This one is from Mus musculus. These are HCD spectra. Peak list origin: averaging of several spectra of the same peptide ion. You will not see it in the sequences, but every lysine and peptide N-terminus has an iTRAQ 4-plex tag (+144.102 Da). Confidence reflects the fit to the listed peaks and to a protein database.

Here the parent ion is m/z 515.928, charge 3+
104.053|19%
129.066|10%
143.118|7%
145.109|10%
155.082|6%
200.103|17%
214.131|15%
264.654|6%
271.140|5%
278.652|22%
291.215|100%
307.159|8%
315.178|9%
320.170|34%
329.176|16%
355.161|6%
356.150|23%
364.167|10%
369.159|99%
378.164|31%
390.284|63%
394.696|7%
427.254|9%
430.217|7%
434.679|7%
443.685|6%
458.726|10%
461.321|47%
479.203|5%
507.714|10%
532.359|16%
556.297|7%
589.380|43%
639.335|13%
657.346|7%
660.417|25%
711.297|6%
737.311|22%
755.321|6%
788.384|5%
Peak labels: imm. M = 104.053, internal-AG = 129.066, cleaved tag = 145.109, internal-AGA = 200.103, b3-H3PO4++ = 214.131, internal-AGAA = 271.140, b4-H3PO4++ = 278.652, y1 = 291.215, b5-H3PO4++ = 329.176, b5-H2O++ = 369.159, b5++ = 378.164, y2 = 390.284, b6-H3PO4++ = 394.696, b3-H3PO4 = 427.254, b7-H3PO4++ = 430.217, b6-H2O++ = 434.679, b6++ = 443.685, b8-H3PO4++ = 458.726, y3 = 461.321, b7++ = 479.203, b8++ = 507.714, y4 = 532.359, b4-H3PO4 = 556.297, y5 = 589.380, b5-H3PO4 = 657.346, y6 = 660.417, b5-H2O = 737.311, b5 = 755.321, b6-H3PO4 = 788.384
Proposed peptide: RGS[Phospho]ETMAGAAVK, probability 0.99
Modifications: phosphorylation on S3
Chemical formula: C55[13C]6H109N18[15N]2O22PS
Monoisotopic mass: 1544.7626 Da
Share of listed intensity explained: 83%
Backbone bonds with an ion: 7 of 11
From protein: NAD(P)H-hydrate epimerase (Naxe, Q8K4Z3)
Organism: Mus musculus